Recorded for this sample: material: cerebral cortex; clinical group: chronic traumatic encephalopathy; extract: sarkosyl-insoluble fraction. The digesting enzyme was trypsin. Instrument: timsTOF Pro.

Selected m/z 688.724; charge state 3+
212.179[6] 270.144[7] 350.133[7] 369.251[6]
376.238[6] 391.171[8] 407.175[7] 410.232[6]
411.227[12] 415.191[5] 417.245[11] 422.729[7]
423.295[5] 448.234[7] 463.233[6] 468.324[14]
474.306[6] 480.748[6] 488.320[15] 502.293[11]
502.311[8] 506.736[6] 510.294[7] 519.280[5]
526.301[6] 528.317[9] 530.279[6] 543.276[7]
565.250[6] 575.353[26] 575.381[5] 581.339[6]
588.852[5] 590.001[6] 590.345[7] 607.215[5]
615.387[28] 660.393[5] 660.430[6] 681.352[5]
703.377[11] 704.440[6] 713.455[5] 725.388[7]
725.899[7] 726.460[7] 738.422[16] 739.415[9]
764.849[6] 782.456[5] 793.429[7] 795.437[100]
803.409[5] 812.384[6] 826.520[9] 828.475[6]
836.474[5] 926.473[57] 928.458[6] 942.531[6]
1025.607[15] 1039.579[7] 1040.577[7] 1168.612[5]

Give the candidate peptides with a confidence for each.
VVIGFVPLAEIMGYSTVLR
Confidence: near certain, 99%

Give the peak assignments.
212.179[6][unknown] 270.144[7][unknown] 350.133[7][unknown] 369.251[6][b4]
376.238[6][unknown] 391.171[8][unknown] 407.175[7][unknown] 410.232[6][unknown]
411.227[12][internal PLAE] 415.191[5][unknown] 417.245[11][unknown] 422.729[7][unknown]
423.295[5][unknown] 448.234[7][unknown] 463.233[6][unknown] 468.324[14][unknown]
474.306[6][unknown] 480.748[6][unknown] 488.320[15][y4] 502.293[11][unknown]
502.311[8][unknown] 506.736[6][unknown] 510.294[7][unknown] 519.280[5][unknown]
526.301[6][unknown] 528.317[9][unknown] 530.279[6][unknown] 543.276[7][unknown]
565.250[6][unknown] 575.353[26][y5] 575.381[5][unknown] 581.339[6][unknown]
588.852[5][unknown] 590.001[6][unknown] 590.345[7][unknown] 607.215[5][unknown]
615.387[28][b6] 660.393[5][unknown] 660.430[6][unknown] 681.352[5][unknown]
703.377[11][unknown] 704.440[6][unknown] 713.455[5][unknown] 725.388[7][y13²⁺]
725.899[7][unknown] 726.460[7][unknown] 738.422[16][y6] 739.415[9][unknown]
764.849[6][unknown] 782.456[5][unknown] 793.429[7][unknown] 795.437[100][y7]
803.409[5][unknown] 812.384[6][unknown] 826.520[9][unknown] 828.475[6][unknown]
836.474[5][unknown] 926.473[57][y8] 928.458[6][unknown] 942.531[6][unknown]
1025.607[15][b10] 1039.579[7][y9] 1040.577[7][y9 isotope] 1168.612[5][y10]

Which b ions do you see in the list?
b4, b6 and b10.

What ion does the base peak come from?
m/z 795.437 is identified as y7, representing the last 7 residues (GYSTVLR), charge 1+.